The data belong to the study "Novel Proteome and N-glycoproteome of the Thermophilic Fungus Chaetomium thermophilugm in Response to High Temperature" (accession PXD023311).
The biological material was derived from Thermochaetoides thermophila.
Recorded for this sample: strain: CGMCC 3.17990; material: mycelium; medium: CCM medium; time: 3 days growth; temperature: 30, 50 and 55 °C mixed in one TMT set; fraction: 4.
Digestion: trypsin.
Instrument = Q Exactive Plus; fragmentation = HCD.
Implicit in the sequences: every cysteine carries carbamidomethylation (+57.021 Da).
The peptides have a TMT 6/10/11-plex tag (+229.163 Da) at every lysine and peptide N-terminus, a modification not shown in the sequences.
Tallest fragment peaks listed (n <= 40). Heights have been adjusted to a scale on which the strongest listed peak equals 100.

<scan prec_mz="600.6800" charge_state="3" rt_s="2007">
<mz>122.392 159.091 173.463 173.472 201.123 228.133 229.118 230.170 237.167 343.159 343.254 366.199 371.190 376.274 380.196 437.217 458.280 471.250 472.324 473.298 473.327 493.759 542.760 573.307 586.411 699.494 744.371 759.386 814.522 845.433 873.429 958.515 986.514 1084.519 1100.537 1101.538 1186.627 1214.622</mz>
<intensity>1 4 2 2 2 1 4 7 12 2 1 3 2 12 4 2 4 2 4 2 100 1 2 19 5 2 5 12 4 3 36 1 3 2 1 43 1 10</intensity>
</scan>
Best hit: LN(+0.98)DWNIDLIPK (prob. 99%)
Error: -2.9 ppm
Share of listed intensity explained: 90%
Bonds covered: 10 of 10
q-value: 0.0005
Species: Chaetomium thermophilum
Order not shown by the fragments: none
Marked peaks: 473.33 -> y2; 1101.54 -> b7; 873.43 -> b5; 573.31 -> b3; 759.39 -> b4; 376.27 -> y1; 237.17 -> y2++; 1214.62 -> b8; 230.17 -> cleaved tag; 586.41 -> y3; 159.09 -> immonium W; 229.12 -> internal ID; 814.52 -> y5; 458.28 -> b2; 986.51 -> b6; 845.43 -> a5; 699.49 -> y4; 1084.52 -> b7-NH3; 201.12 -> internal ID-CO; 343.16 -> internal NID; 1186.63 -> a8; 228.13 -> internal NI; 343.25 -> b1; 958.52 -> a6